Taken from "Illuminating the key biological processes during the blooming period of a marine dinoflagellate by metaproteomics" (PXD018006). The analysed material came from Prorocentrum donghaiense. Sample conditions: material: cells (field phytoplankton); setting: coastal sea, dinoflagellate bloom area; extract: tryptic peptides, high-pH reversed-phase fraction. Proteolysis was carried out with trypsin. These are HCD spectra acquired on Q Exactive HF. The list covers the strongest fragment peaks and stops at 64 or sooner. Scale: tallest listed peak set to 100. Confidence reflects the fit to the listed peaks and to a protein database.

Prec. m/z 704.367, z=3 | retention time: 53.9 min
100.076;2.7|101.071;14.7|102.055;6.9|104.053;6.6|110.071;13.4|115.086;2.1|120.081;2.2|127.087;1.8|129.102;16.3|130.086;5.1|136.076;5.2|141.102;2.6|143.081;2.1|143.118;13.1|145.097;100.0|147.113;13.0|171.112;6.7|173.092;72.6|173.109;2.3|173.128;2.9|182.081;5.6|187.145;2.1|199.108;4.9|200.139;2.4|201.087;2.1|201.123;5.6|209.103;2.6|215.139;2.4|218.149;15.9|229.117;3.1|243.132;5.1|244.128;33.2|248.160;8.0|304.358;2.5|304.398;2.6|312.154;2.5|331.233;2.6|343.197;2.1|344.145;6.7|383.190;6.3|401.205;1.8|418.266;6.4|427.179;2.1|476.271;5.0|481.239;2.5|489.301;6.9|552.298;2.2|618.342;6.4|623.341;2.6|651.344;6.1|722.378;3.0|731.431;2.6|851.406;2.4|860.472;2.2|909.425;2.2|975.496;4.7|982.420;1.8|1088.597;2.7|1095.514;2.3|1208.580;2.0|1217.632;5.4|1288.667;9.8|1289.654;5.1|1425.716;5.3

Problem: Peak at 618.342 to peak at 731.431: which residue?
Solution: Taking the difference yields 113.089, in agreement with leucine or isoleucine (L/I), residue mass 113.084.

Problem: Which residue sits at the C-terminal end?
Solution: Lysine, symbol K.

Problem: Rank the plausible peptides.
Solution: TAAVETLHAEIDELQ[Deamidated]ASIAK
Chance of being right: 99%

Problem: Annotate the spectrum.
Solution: imm. E (102.055), imm. H (110.071), internal AA-CO (115.086), y1-H2O (129.102), y1-NH3 (130.086), internal AA (143.081), internal AV-CO (143.118), a2 (145.097), y1 (147.113), internal AV (171.112), b2 (173.092), internal TL-CO (187.145), y2-H2O (200.139), internal AE (201.087), y2-NH3 (201.123), internal HA (209.103), internal TL (215.139), y2 (218.149), internal VE (229.117), internal EI (243.132), b3 (244.128), y3 (331.233), b4 (343.197), internal AVET (401.205), y4 (418.266), internal ETLH (481.239), y5 (489.301), y6 (618.342), y7 (731.431), y8 (860.472), y9 (975.496), y11 (1217.632), y12 (1288.667), y13 (1425.716)